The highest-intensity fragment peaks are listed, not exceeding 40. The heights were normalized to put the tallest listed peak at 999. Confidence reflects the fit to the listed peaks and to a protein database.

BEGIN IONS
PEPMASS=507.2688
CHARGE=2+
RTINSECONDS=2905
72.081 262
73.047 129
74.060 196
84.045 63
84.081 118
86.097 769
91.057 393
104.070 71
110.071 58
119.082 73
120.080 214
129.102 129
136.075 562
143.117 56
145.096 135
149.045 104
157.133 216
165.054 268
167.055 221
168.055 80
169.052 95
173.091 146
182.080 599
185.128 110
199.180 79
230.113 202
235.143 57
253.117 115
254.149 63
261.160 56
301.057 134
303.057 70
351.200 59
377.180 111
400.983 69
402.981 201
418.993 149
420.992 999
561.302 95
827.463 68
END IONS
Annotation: 182.080 (y1), 253.117 (y2), 230.113 (b2), 377.180 (b3), 561.302 (b5), 74.060 (a1), 145.096 (internal TA-CO), 157.133 (internal IA-CO), 173.091 (internal TA), 185.128 (internal IA), 261.160 (internal FI), 72.081 (immonium V), 84.045 (immonium Q-NH3), 86.097 (immonium L/I), 120.080 (immonium F), 136.075 (immonium Y)
Candidates: {"TQFIAVTAY": 0.99}
Modifications: none
Formula: C48H72N10O14
Calculated monoisotopic mass: 1012.5229 Da
Intensity explained: 51%
Cleavages seen: 5 of 8
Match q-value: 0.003
Residues the ladder does not order: T1-Q2, I4-A5, V6-T7

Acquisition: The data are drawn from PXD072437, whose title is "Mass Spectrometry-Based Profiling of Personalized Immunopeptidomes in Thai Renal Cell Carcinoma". Sample source (organism): Homo sapiens. The sample: material: kidney tumour tissue; clinical group: renal cell carcinoma; extract: HLA class I immunopeptides (W6/32 immunoprecipitation); fraction: 6. Measurement was carried out with no protease digestion. Which instrument? Q Exactive HF.